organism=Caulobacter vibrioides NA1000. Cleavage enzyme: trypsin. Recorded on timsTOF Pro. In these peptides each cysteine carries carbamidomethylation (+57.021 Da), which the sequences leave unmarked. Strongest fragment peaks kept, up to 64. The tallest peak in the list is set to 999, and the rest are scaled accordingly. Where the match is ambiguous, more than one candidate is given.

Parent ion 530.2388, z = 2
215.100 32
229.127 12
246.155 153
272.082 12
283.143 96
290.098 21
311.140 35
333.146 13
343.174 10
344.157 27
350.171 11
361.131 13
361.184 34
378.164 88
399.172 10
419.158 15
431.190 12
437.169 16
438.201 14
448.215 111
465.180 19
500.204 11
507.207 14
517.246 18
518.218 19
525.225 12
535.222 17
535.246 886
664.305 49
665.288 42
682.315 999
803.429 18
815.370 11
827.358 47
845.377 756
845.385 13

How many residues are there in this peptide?
Residue count: 9.

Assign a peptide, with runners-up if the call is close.
DVYFSSDAR
Chance of being right: 99%
Other possibilities: none in contention

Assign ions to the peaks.
215.100  b_2
229.127  y_2-NH3
246.155  y_2
283.143  int. YF-CO
290.098  int. SSD
311.140  int. YF
333.146  y_6-NH3++
343.174  y_3-H2O
344.157  y_3-NH3
350.171  a_3
361.184  y_3
378.164  b_3
431.190  y_4-NH3
437.169  int. FSSD
448.215  y_4
518.218  y_5-NH3
535.246  y_5
664.305  y_6-H2O
665.288  y_6-NH3
682.315  y_6
827.358  y_7-H2O
845.377  y_7

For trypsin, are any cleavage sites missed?
None present.

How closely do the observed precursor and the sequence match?
The calculated m/z equals 530.2407; accordingly, the error equals -3.6 ppm.

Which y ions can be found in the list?
y2, y3, y4, y5, y6 and y7.